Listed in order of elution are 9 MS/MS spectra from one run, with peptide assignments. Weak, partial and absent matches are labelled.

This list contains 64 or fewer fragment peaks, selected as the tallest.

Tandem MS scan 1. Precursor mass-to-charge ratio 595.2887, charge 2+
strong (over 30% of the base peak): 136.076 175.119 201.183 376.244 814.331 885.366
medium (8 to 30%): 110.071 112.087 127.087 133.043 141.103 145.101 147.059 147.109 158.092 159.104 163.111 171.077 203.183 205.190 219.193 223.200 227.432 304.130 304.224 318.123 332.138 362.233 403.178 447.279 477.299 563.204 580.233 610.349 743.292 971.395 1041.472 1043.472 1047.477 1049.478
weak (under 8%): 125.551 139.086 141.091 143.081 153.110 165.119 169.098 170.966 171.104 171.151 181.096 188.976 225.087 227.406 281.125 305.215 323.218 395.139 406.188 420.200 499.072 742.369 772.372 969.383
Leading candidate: [iTRAQ8plex]-AAYC[Propionamide]AC[Carbamidomethyl]R
P(correct): 90%
Mods: an iTRAQ 8-plex tag on the N-terminus, propionamide on C4 and carbamidomethylation on C6
Bonds covered: 5 of 6
Fragment ions: y1 (175.119), y3 (406.188), y4 (580.233), y5 (743.292), y6 (814.331), b1 (376.244), b2 (447.279), b3 (610.349), y1-NH3 (158.092), y2-NH3 (318.123), y4-NH3 (563.204), Imm-R-NH3 (112.087), Imm-C(cam) (133.043), Imm-Y (136.076)

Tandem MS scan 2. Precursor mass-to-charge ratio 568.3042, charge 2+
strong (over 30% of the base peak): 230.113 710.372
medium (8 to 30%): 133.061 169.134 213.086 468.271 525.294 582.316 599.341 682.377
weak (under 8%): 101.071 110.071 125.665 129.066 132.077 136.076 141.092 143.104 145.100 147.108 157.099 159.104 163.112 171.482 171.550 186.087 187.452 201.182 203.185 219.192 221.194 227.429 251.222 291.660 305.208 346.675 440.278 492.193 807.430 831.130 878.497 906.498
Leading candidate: [iTRAQ8plex]-YGGQPVPN
P(correct): 99%
Mods: an iTRAQ 8-plex tag on the N-terminus
Bonds covered: 7 of 7
Fragment ions: y1 (133.061), y2 (230.113), b1 (468.271), b2 (525.294), b3 (582.316), b4 (710.372), b5 (807.430), b6 (906.498), y2-NH3 (213.086), a1 (440.278), a4 (682.377), a6 (878.497), GQ internal (186.087), Imm-Q (101.071), Imm-Y (136.076)

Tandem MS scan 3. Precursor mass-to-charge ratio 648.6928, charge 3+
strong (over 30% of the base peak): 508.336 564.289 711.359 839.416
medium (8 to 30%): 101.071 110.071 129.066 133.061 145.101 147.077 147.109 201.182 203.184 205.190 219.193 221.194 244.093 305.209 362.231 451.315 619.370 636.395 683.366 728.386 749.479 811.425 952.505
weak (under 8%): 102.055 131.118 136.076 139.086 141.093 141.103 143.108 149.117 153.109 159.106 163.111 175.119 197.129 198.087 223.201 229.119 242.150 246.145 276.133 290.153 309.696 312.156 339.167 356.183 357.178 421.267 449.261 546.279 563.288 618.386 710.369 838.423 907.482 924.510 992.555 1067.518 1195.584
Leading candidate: [iTRAQ8plex]-GSDFQLN[Deamidated]QLQGK[iTRAQ8plex]
P(correct): 98%
Mods: an iTRAQ 8-plex tag on the N-terminus, deamidation on N7 and an iTRAQ 8-plex tag on K12
Bonds covered: 11 of 11
Fragment ions: y1 (451.315), y2 (508.336), y3 (636.395), y4 (749.479), y6 (992.555), b1 (362.231), b2 (449.261), b3 (564.289), b4 (711.359), b5 (839.416), b6 (952.505), b7 (1067.518), b8 (1195.584), y3-H2O (618.386), y3-NH3 (619.370), b3-H2O (546.279), a2 (421.267), a4 (683.366), a5 (811.425), LN[Deamidated] internal (229.119), QL internal (242.150), N[Deamidated]Q internal (244.093), FQ internal (276.133), Imm-Q (101.071), cleaved tag (305.209)

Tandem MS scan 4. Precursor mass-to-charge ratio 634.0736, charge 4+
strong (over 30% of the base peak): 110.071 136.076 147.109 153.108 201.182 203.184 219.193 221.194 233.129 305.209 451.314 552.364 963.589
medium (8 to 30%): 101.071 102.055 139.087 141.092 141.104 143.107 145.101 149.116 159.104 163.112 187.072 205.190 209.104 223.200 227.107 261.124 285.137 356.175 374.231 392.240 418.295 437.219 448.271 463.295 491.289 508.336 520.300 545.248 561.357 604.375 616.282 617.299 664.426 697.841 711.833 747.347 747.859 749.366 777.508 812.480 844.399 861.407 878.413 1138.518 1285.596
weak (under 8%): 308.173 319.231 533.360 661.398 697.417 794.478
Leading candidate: [iTRAQ8plex]-SQN[Deamidated]GGEPYFHAVEPYTK[iTRAQ8plex]
P(correct): 95%
Mods: an iTRAQ 8-plex tag on the N-terminus, deamidation on N3 and an iTRAQ 8-plex tag on K17
Bonds covered: 11 of 16
Fragment ions: y1 (451.314), y2 (552.364), y4 (812.480), b1 (392.240), b2 (520.300), b5 (749.366), b6 (878.413), b8 (1138.518), b9 (1285.596), b10 2+ (711.833), b11 2+ (747.347), b13 2+ (861.407), y3-H2O (697.417), y4-H2O (794.478), PYFH internal (545.248), PYFHA internal (616.282), Imm-Q (101.071), Imm-E (102.055), Imm-H (110.071), Imm-Y (136.076), cleaved tag (305.209)

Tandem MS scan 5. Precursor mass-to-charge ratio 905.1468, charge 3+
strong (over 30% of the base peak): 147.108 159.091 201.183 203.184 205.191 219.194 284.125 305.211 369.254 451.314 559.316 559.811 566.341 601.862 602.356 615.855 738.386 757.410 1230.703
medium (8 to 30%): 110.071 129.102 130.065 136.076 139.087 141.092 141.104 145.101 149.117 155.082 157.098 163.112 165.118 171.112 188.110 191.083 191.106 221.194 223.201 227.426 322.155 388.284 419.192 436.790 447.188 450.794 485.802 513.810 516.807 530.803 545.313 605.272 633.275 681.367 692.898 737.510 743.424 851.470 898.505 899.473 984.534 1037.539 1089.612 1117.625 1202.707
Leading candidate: [iTRAQ8plex]-K[iTRAQ8plex]YC[Carbamidomethyl]GIPGEYWLGN[Deamidated]DK[iTRAQ8plex]
P(correct): 99%
Mods: an iTRAQ 8-plex tag on the N-terminus, an iTRAQ 8-plex tag on K1, carbamidomethylation on C3, deamidation on N13 and an iTRAQ 8-plex tag on K15
Bonds covered: 13 of 14
Fragment ions: y1 (451.314), y2 (566.341), y3 (681.367), y4 (738.386), y5 (851.470), y6 (1037.539), b1 (737.510), b1 2+ (369.254), b2 2+ (450.794), b3 2+ (530.803), b4 (1117.625), b4 2+ (559.316), b5 (1230.703), b5 2+ (615.855), b7 2+ (692.898), b8 2+ (757.410), a5 (1202.707), p-NH3 3+ (899.473), Imm-Y (136.076), Imm-W (159.091), cleaved tag (305.211)

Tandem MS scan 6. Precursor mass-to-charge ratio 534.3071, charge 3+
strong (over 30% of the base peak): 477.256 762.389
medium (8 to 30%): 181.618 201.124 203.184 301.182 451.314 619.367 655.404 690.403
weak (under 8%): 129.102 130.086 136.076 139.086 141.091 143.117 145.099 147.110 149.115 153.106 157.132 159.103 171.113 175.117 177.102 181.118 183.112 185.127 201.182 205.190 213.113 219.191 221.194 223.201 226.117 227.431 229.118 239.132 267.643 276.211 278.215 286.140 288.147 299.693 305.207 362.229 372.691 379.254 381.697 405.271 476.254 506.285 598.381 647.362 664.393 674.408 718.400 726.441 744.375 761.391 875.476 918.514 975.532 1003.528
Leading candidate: [iTRAQ8plex]-D[Carbamidomethyl]GIDLAGFK[iTRAQ8plex]
P(correct): 75%
Alternatives: another sequence or form (25%)
Fragment ions: y1 (451.314), y2 (598.381), y2 2+ (299.693), y3 (655.404), y4 (726.441), b1 (477.256), b3 (647.362), b4 (762.389), b5 (875.476), b7 (1003.528), b4-H2O (744.375), a2 (506.285), a3 (619.367), a7 (975.532), GI-CO internal (143.117), LA-CO internal (157.132), GI internal (171.113), LA internal (185.127), ID-CO internal (201.124), ID internal (229.118), GID internal (286.140), cleaved tag (305.207)

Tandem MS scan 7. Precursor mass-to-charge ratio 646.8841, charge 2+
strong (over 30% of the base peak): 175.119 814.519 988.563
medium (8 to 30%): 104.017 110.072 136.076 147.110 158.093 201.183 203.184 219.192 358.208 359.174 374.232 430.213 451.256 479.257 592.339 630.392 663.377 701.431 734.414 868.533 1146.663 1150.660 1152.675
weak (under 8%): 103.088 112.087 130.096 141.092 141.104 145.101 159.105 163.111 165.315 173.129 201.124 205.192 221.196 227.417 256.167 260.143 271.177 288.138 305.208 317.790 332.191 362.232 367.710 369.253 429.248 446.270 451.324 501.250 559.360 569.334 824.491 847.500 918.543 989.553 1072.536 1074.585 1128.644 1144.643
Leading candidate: [iTRAQ8plex]-C[Propionamide]LAALASLR
P(correct): 90%
Mods: an iTRAQ 8-plex tag on the N-terminus and propionamide on C1
Bonds covered: 7 of 8
Fragment ions: y1 (175.119), y4 (446.270), y5 (559.360), y6 (630.392), y7 (701.431), y8 (814.519), b1 (479.257), b2 (592.339), b3 (663.377), b4 (734.414), b5 (847.500), b6 (918.543), y1-NH3 (158.093), y2-NH3 (271.177), y3-NH3 (358.208), y4-NH3 (429.248), a1 (451.256), LAA internal (256.167), Imm-R-NH3 (112.087)

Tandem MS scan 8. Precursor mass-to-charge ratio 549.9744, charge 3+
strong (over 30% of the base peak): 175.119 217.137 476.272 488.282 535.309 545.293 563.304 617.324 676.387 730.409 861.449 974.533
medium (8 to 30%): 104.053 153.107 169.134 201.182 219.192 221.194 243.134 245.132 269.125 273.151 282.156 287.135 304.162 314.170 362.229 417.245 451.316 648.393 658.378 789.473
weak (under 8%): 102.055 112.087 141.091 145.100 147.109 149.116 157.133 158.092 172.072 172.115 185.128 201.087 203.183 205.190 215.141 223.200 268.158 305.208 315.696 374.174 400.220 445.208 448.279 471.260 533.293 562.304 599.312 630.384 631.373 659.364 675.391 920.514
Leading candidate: not identified

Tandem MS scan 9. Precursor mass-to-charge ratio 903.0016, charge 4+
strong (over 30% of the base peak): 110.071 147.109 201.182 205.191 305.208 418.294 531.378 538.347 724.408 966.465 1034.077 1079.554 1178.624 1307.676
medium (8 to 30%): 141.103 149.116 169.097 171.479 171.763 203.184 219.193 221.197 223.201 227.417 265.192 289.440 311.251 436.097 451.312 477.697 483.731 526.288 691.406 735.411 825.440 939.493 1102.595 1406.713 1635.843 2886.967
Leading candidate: [iTRAQ8plex]-LIC[Carbamidomethyl]C[Carbamidomethyl]DILDVLDK[iTRAQ8plex]HLIPAANTGESK[iTRAQ8plex] isolated at M+1
P(correct): 99%
Mods: an iTRAQ 8-plex tag on the N-terminus, carbamidomethylation on C3, carbamidomethylation on C4, an iTRAQ 8-plex tag on K12 and an iTRAQ 8-plex tag on K24
Bonds covered: 14 of 23
Fragment ions: y1 (451.312), y2 (538.347), y4 (724.408), y6 (939.493), y9 (1178.624), b1 (418.294), b2 (531.378), b3 (691.406), b5 (966.465), b6 (1079.554), b8 (1307.676), b9 (1406.713), b12 2+ (1034.077), b13 2+ (1102.595), b13 3+ (735.411), PA internal (169.097), Imm-H (110.071)

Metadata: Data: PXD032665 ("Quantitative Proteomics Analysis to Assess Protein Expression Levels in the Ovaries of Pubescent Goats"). Sample origin: Capra hircus. Conditions of this sample: strain: Anhui white goat; material: ovary; itraq mix: prepubertal and pubertal ovaries. The peptides result from digestion with trypsin. Recorded on Q Exactive HF.